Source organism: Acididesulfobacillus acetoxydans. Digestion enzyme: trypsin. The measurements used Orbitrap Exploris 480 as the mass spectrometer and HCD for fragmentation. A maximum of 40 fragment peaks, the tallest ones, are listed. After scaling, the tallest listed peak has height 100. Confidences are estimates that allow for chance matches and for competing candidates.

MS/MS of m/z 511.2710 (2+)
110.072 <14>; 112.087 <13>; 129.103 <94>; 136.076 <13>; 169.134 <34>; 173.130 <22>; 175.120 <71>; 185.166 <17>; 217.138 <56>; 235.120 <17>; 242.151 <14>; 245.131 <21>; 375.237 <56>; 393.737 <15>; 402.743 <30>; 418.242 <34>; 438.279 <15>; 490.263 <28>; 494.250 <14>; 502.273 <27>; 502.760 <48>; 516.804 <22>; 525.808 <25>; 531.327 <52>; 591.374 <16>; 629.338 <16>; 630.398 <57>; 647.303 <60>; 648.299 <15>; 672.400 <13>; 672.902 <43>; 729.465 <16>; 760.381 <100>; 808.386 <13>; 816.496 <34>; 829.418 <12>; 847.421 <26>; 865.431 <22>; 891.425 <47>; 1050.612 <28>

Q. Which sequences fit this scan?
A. LMMRDLSR
Estimated confidence: confident

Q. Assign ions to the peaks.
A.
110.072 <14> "n/a"; 112.087 <13> "immonium R-NH3"; 129.103 <94> "n/a"; 136.076 <13> "n/a"; 169.134 <34> "n/a"; 173.130 <22> "n/a"; 175.120 <71> "y1"; 185.166 <17> "n/a"; 217.138 <56> "a2"; 235.120 <17> "n/a"; 242.151 <14> "n/a"; 245.131 <21> "b2"; 375.237 <56> "y3"; 393.737 <15> "n/a"; 402.743 <30> "n/a"; 418.242 <34> "n/a"; 438.279 <15> "n/a"; 490.263 <28> "y4"; 494.250 <14> "n/a"; 502.273 <27> "n/a"; 502.760 <48> "precursor-NH3^2+"; 516.804 <22> "n/a"; 525.808 <25> "n/a"; 531.327 <52> "n/a"; 591.374 <16> "n/a"; 629.338 <16> "y5-NH3"; 630.398 <57> "n/a"; 647.303 <60> "b5"; 648.299 <15> "n/a"; 672.400 <13> "n/a"; 672.902 <43> "n/a"; 729.465 <16> "n/a"; 760.381 <100> "b6"; 808.386 <13> "n/a"; 816.496 <34> "n/a"; 829.418 <12> "b7-H2O"; 847.421 <26> "b7"; 865.431 <22> "n/a"; 891.425 <47> "y7-NH3"; 1050.612 <28> "n/a"
Probably mixed in: AGIIKPHSVVITAAR/3 at m/z 511.65, with 242.151 [b3]; 418.242 [y4]; 531.327 [y5]; 630.398 [y6]; 729.465 [y7]; 816.496 [y8]; 1050.612 [y10]